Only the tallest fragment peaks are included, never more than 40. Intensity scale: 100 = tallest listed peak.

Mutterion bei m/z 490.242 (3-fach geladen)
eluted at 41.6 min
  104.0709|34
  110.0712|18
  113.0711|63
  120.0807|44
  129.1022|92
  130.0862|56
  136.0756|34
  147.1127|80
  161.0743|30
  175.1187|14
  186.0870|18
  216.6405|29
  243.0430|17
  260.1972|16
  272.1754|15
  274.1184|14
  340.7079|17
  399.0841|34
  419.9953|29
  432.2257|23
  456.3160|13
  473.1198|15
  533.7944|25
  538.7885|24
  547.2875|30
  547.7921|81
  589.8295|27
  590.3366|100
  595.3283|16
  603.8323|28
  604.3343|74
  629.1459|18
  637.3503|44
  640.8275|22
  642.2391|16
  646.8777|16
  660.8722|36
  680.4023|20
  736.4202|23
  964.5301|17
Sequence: GMGGAMDLVSSSKTK
Assignment confidence: strong
Chemical formula: C59H105N17O22S2; Explained intensity: 29%; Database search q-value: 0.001; From protein: Succinyl-CoA:3-ketoacid coenzyme A transferase 1, mitochondrial (Oxct1, Q9D0K2); Protein positions: 422-436; Species: Mus musculus; Neutral mass: 1467.704 Da; Residues whose order the peaks leave open: G1-M2, G3-M6, D7-L8, S10-T14
Ion assignments: 147.1127 -> y1, 637.3503 -> y6, 736.4202 -> y7, 964.5301 -> y9, 640.8275 -> y13++, 129.1022 -> y1-H2O, 130.0862 -> y1-NH3, 161.0743 -> a2, 186.0870 -> int(GGA)

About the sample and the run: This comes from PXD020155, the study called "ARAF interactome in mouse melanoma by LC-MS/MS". Origin (species): Mus musculus. Recorded for this sample: strain: NRAS-mutated mouse melanoma cells; material: cultured melanoma cells; medium: HAM F-12 with 10% fetal bovine serum; extract: anti-ARAF immunoprecipitation, on-bead tryptic digest. The peptides result from digestion with trypsin. MS/MS on Q Exactive HF-X, fragmentation by HCD.